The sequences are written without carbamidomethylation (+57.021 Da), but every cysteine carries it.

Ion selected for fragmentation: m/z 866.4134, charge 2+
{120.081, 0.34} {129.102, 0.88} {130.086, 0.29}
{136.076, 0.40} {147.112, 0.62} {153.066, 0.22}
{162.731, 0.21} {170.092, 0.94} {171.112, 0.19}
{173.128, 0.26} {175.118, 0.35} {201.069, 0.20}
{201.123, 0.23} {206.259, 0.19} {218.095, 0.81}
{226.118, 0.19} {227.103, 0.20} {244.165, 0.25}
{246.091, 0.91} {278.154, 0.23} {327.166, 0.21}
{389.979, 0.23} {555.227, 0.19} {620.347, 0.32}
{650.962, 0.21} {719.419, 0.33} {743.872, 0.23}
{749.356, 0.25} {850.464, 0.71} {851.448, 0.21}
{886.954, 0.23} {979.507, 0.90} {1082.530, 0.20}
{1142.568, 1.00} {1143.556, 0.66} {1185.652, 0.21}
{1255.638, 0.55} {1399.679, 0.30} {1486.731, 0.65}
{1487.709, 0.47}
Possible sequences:
  NMSGSLYEMVSRVMK: 99%
Modifications: none
Formula: C72H122N20O23S3
Theoretical neutral mass: 1730.8154 Da
Mass error: -1.8 ppm
Share of listed intensity explained: 58%
Bonds covered: 9 of 14
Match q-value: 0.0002
Protein: FACT complex subunit SSRP1 (SSRP1, Q08945)
Annotation: y1-H2O = 129.102, y1-NH3 = 130.086, Imm-Y = 136.076, y1 = 147.112, SL-CO internal = 173.128, SL internal = 201.123, a2 = 218.095, b2 = 246.091, y2 = 278.154, y5 = 620.347, y6 = 719.419, y13 2+ = 743.872, y7 = 850.464, y8 = 979.507, y9 = 1142.568, y10 = 1255.638, y13 = 1486.731

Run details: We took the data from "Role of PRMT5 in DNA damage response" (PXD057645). The sample analysed here came from Homo sapiens. The study examines PRMT5, a symmetric arginine dimethyltransferase, and its interacting nuclear and mitochondrial proteins in human cells, and evaluates arginine methylation of these partners. Sample conditions: treatment: untreated. Enzyme: trypsin. Fragment spectra were generated by HCD and measured on Orbitrap Exploris 240.